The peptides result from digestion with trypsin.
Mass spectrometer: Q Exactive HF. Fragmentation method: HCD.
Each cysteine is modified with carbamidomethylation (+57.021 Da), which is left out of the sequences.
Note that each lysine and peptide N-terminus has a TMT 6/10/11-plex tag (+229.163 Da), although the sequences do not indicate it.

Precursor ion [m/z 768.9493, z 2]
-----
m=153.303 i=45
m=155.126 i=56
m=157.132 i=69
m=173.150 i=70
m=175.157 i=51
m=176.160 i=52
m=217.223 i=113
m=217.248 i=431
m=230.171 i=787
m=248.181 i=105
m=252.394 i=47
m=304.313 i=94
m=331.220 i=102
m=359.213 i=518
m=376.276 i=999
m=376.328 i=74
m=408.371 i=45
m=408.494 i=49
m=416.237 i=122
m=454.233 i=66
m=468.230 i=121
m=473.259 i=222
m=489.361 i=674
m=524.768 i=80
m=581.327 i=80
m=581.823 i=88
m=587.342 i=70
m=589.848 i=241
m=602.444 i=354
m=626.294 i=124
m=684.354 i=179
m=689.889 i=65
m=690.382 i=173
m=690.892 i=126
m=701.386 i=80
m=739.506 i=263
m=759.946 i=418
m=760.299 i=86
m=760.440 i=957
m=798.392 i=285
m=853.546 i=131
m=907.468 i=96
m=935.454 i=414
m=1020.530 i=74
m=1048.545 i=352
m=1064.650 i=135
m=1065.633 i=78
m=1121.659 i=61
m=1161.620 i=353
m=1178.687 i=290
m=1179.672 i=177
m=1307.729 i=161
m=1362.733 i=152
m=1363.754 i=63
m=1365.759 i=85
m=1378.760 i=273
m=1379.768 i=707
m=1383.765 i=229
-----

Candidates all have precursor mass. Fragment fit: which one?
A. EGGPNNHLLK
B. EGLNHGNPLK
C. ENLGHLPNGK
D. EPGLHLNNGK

The answer is A.

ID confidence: 0.99
Peak assignments: tag ion at 230.171, a1 at 331.220, b1 at 359.213, y1 at 376.276, b2 at 416.237, b7^2 at 468.230, b3 at 473.259, y2 at 489.361, b8^2 at 524.768, y9-NH3^2 at 581.327, y9^2 at 589.848, y3 at 602.444, b5 at 684.354, y4 at 739.506, precursor-H2O^2 at 759.946, precursor-NH3^2 at 760.440, b6 at 798.392, y5 at 853.546, b7 at 935.454, b8 at 1048.545, y7 at 1064.650, y8 at 1121.659, b9 at 1161.620, y9 at 1178.687